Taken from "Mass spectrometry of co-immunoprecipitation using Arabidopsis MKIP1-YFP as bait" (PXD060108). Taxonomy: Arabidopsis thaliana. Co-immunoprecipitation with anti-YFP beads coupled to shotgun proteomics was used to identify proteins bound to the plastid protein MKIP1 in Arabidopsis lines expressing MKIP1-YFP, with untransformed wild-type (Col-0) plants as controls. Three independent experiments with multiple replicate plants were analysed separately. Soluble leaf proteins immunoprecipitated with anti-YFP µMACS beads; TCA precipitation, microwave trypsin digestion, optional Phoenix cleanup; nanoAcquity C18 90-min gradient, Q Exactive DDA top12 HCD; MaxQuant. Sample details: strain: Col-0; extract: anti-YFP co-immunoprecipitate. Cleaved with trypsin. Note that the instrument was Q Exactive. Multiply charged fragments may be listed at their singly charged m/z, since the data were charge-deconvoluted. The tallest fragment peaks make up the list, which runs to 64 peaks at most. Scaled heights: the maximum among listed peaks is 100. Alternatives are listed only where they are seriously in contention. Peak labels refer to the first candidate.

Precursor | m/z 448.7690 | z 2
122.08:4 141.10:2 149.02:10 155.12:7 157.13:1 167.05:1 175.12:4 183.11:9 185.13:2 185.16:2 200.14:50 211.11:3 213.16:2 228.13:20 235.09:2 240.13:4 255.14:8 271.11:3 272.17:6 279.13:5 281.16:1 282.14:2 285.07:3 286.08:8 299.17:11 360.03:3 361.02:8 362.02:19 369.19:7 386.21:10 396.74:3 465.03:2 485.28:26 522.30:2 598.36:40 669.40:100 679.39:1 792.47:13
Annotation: {"y1+ +R": 175.12, "y2+ +P": 272.17, "y3+ +N": 386.21, "y4+ +V": 485.28, "y5+ +L": 598.36, "y6+ +A": 669.40, "b2+ +NL": 228.13, "b3+ +A": 299.17, "y2-NH3+": 255.14, "y3-NH3+": 369.19, "b2-NH3+": 211.11, "b3-H2O+": 281.16, "b3-NH3+": 282.14, "a2+": 200.14, "int LA-CO": 157.13, "int LA": 185.13, "int LV-CO": 185.16, "int LV": 213.16}
Putative IDs:
  NLALVNPR (70%)
  NIALVNPR (30%)